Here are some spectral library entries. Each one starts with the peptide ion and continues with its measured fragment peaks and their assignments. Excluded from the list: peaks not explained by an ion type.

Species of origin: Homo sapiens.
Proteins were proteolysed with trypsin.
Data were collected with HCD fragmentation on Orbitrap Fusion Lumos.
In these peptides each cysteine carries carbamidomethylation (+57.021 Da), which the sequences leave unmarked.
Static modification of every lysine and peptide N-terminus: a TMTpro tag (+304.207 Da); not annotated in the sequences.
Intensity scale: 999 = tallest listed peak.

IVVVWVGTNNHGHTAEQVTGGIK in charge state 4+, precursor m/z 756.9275
159.092	469 = immonium W
305.215	92 = tag ion
418.299	153 = b1
451.320	999 = y1
517.367	227 = b2
564.404	208 = y2
616.435	485 = b3
621.426	643 = y3
673.697	117 = b16^3+
674.030	173 = b16^3+ 13C
678.447	568 = y4
715.503	724 = b4
716.382	170 = b17^3+
716.716	263 = b17^3+ 13C
779.494	500 = y5
859.475	69 = b13^2+
878.562	89 = y6
901.495	66 = b14-NH3^2+
901.582	200 = b5
937.014	67 = b15-NH3^2+
1010.040	130 = b16^2+
1010.540	221 = b16^2+ 13C
1074.066	76 = b17^2+
1074.569	135 = b17^2+ 13C
ID confidence: almost certain, 99%

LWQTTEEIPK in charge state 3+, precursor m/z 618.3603
159.092	34 = immonium W
185.092	33 = int(TT-H2O)
203.103	23 = int(TT)
213.087	27 = int(TE-H2O)
231.097	53 = int(TE)
241.082	35 = int(EE-H2O)
259.093	55 = int(EE)
274.690	230 = y2^2+
305.215	57 = tag ion
315.145	18 = int(WQ)
342.130	14 = int(TEE-H2O)
360.140	31 = int(TEE)
390.304	20 = a1
418.299	198 = b1
451.321	205 = y1
548.373	999 = y2
604.379	175 = b2
661.457	36 = y3
704.442	18 = a3
732.437	228 = b3
790.500	14 = y4
815.474	44 = b4-H2O
833.485	123 = b4
916.521	56 = b5-H2O
934.532	58 = b5
1045.564	17 = b6-H2O
1063.574	96 = b6
1164.622	40 = a7
1192.617	230 = b7
1305.701	14 = b8
ID confidence: almost certain, 99%

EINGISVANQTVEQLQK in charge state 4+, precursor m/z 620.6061
159.113	68 = int(SV-CO)
187.107	46 = int(SV)
201.123	41 = int(IS)
240.098	73 = int(EQ-H2O)
240.134	78 = int(GIS-H2O)
243.109	91 = int(NQ)
258.108	62 = int(EQ)
258.145	46 = int(GIS)
281.679	87 = y2-NH3^2+
290.193	44 = y2^2+
305.214	77 = tag ion
314.146	44 = int(ANQ)
434.257	286 = b1
451.320	771 = y1
529.331	51 = b2-H2O
547.342	215 = b2
561.368	79 = y2-H2O
562.352	249 = y2-NH3
579.379	684 = y2
661.385	222 = b3
692.463	323 = y3
718.406	999 = b4
803.495	142 = y4-NH3
820.522	108 = y4
831.490	231 = b5
900.511	289 = b6-H2O
918.522	164 = b6
931.554	45 = y5-H2O
932.542	50 = y5-NH3
949.564	211 = y5
999.579	56 = b7-H2O
1017.592	78 = b7
1048.633	68 = y6
1088.626	85 = b8
1149.680	53 = y7
ID confidence: almost certain, 99%

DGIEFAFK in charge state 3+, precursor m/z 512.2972
120.081	977 = immonium F
191.118	94 = int(FA-CO)
219.113	29 = int(FA)
299.698	73 = y2^2+
305.215	48 = tag ion
420.242	68 = b1
451.321	572 = y1
477.263	267 = b2
562.353	109 = a3
590.347	356 = b3
598.389	551 = y2
669.426	179 = y3
691.395	79 = a4
719.390	999 = b4
816.494	46 = y4
838.463	50 = a5
866.458	168 = b5
909.500	12 = a6
937.495	78 = b6
ID confidence: almost certain, 99%

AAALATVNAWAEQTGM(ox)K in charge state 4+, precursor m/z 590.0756
159.092	401 = immonium W
305.215	169 = tag ion
372.167	164 = int(NAW)
447.289	224 = b2
451.321	847 = y1
518.326	999 = b3
534.357	84 = y2-CH4SO
598.356	114 = y2
631.410	735 = b4
655.377	281 = y3
692.427	165 = y4-CH4SO
702.447	360 = b5
756.424	180 = y4
785.484	312 = b6-H2O
803.494	159 = b6
ID confidence: almost certain, 99%